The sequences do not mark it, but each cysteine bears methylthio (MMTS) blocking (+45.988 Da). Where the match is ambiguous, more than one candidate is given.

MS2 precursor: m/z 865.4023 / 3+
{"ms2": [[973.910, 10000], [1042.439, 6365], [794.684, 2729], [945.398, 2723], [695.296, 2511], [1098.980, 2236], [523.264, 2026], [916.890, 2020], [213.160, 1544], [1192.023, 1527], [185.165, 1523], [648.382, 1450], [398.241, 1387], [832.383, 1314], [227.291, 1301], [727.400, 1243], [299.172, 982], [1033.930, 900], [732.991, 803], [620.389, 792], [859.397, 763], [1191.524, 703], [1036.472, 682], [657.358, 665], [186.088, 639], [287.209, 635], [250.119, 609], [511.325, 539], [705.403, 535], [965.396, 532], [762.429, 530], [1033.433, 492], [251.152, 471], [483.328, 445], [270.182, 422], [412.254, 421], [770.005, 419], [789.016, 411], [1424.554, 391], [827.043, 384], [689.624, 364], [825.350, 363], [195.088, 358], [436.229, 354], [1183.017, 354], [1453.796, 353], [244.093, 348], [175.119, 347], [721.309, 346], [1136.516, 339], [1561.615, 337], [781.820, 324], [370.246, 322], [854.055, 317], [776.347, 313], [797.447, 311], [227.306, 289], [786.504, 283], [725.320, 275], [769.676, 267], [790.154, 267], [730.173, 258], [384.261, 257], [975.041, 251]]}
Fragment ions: y1 = 175.119, y4 = 523.264, y6 = 725.320, y17++ = 916.890, y18++ = 945.398, y19++ = 973.910, y20++ = 1042.439, y21++ = 1098.980, y23++ = 1191.524, y23+++ = 794.684, y24+++ = 832.383, b2 = 213.160, b3 = 270.182, b4 = 398.241, b5 = 511.325, b6 = 648.382, b7 = 705.403, b8 = 762.429, b21++ = 1036.472, y10-NH3 = 1136.516, y19-NH3++ = 965.396, y20-H2O++ = 1033.433, y20-NH3++ = 1033.930, y23-NH3++ = 1183.017, a2 = 185.165, a4 = 370.246, a5 = 483.328, a6 = 620.389, prec-H2O+++ = 859.397, int GQ = 186.088, int HG = 195.088, int DQ = 244.093, int LH = 251.152, int LGQ = 299.172, int LGQL = 412.254, int GQLH = 436.229, y23++ 13C = 1192.023
Assignment: VLGQLHGGPSSCSATGTNRSDQYGR
Estimated confidence: very likely, 90%
Chemical formula: C104H168N36O38S2 | Theoretical neutral mass: 2593.1762 Da | Precursor mass error: +3.4 ppm | Share of listed intensity explained: 78% | Bonds covered: 11 of 24 | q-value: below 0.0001 | Species: Achromobacter lyticus | Measured neutral mass: 2593.185 Da

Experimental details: The sample under study is from Arabidopsis thaliana. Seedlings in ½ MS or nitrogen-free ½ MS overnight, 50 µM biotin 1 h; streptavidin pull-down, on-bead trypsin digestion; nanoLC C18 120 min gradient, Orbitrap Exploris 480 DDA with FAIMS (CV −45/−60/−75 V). Recorded for this sample: strain: Col-0; material: seedlings, 7-day-old; extract: streptavidin pull-down of biotinylated proteins, on-bead trypsin digest. Peptides were produced with trypsin as the protease. Data were collected with HCD fragmentation on Orbitrap Exploris 480.